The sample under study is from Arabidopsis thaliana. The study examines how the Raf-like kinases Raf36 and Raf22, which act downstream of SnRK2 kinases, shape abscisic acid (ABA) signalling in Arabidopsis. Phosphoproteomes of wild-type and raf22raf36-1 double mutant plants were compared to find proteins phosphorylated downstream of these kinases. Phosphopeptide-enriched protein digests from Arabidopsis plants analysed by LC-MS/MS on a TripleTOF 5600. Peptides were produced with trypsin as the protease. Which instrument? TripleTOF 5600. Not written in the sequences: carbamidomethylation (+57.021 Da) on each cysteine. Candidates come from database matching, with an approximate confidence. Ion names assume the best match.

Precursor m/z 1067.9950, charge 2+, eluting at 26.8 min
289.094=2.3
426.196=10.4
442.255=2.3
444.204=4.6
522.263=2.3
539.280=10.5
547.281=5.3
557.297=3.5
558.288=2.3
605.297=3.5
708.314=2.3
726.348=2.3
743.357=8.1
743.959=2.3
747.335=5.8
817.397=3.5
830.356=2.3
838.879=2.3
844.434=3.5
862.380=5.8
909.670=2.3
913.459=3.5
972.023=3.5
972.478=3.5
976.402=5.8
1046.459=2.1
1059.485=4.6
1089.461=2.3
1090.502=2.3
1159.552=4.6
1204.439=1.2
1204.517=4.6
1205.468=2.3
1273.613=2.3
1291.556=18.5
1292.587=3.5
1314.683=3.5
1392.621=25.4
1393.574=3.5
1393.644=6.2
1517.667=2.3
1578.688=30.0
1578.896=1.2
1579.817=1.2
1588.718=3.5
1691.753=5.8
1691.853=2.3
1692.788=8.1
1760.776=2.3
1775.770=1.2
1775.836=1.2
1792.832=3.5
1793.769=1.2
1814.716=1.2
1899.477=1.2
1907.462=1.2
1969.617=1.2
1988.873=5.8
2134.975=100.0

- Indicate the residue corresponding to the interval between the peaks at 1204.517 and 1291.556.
  A residue mass of 87.032, that of serine (S), matches the observed gap of 87.039.

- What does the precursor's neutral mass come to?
  2133.975 Da, the result of (m/z minus 1.00728) times 2.

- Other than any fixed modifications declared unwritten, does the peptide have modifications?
  No, there is none to report.

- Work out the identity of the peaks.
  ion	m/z
y5+	547.28
y8+	862.38
y9+	976.40
y11+	1204.52
y12+	1291.56
y13+	1392.62
y14+	1578.69
y15+	1691.75
y16+	1792.83
b4+	444.20
b5+	557.30
b6+	743.36
b7+	844.43
b9+	1046.46
b10+	1159.55
b11+	1273.61
b13+	1517.67
b14+	1588.72
b16+	1760.78
b18+	1988.87
y16-NH3+	1775.77
b4-H2O+	426.20
b5-H2O+	539.28
b6-NH3+	726.35
b8-H2O+	913.46
p-NH3++	1059.49
p+	2134.98

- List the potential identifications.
  1. DNLTLWTSDLNDEAGDDIK | 99%